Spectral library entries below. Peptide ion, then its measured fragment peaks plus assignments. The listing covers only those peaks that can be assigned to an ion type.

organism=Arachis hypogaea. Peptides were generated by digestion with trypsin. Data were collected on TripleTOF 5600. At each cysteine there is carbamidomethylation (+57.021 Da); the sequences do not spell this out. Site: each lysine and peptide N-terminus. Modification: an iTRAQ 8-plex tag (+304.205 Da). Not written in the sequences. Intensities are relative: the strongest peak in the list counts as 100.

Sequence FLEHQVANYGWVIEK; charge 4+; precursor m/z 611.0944
110.072 30 imm(H)
136.077 33 imm(Y)
159.093 98 imm(W)
305.213 29 cleaved tag
451.320 100 y1
452.275 32 b1
562.354 21 y2-H2O
565.367 15 b2
580.363 64 y2
693.434 44 y3
694.404 40 b3
825.430 13 b11^2
831.466 21 b4
959.524 71 b5
1030.599 14 a6
1058.583 30 b6
1129.625 23 b7
1243.694 36 b8
1406.743 27 b9
Assignment confidence: very strong, 99%